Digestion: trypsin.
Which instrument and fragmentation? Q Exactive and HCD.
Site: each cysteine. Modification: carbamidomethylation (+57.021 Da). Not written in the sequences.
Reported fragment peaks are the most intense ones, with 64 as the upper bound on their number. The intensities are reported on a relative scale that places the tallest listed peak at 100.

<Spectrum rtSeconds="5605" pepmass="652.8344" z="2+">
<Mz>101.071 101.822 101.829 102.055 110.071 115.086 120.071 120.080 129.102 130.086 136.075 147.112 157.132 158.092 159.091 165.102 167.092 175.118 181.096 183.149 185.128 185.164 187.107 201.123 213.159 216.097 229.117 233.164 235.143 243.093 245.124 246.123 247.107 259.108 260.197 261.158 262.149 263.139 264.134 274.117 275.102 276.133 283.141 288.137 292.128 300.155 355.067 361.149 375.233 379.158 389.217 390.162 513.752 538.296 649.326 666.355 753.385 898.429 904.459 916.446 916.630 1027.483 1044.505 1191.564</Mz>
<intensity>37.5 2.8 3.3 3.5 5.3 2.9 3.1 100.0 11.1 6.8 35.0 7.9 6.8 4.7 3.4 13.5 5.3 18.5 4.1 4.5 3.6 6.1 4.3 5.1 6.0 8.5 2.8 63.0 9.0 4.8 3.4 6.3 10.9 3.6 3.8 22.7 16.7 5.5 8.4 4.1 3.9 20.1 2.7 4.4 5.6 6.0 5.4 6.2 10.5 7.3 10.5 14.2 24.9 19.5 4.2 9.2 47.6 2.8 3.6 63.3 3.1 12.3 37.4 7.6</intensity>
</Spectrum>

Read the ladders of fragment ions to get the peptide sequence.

A precursor at m/z 652.8344 with charge 2+ means a neutral mass of 1303.654 Da.

With water plus a proton (19.018) as the starting point, the y ladder from the C-terminus reads:
y1 175.118: +156.100 = R
y2 262.149: +87.031 = S
y3 375.233: +113.084 = L/I
y4 538.296: +163.063 = Y
y5 666.355: +128.059 = Q
y6 753.385: +87.030 = S
y7 916.446: +163.061 = Y
y8 1044.505: +128.059 = Q
y9 1191.564: +147.059 = F
MH+ exceeds the last y ion by 113.10, corresponding to L/I

Stepping through the b ions from the N-terminus, beginning from a proton (1.007):
b2 261.158: +260.151 = a gap that may be F + L/I (this step gives no order)
b3 389.217: +128.059 = Q

IFQYSQYLSR, calculated mass 1303.656 Da, is the peptide that was matched. The masses do not tell L from I, so that choice is not read from the ladders.

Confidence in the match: high, 99%
Peak labels: 175.118 y1; 262.149 y2; 375.233 y3; 538.296 y4; 666.355 y5; 753.385 y6; 916.446 y7; 1044.505 y8; 1191.564 y9; 261.158 b2; 389.217 b3; 158.092 y1-NH3; 245.124 y2-NH3; 649.326 y5-NH3; 898.429 y7-H2O; 1027.483 y8-NH3; 513.752 y8-H2O++; 233.164 a2; 201.123 internal-LS; 216.097 internal-SQ; 264.134 internal-QY-CO; 276.133 internal-FQ; 292.128 internal-QY; 361.149 internal-QYS-H2O; 379.158 internal-QYS; 101.071 imm. Q; 120.080 imm. F; 136.075 imm. Y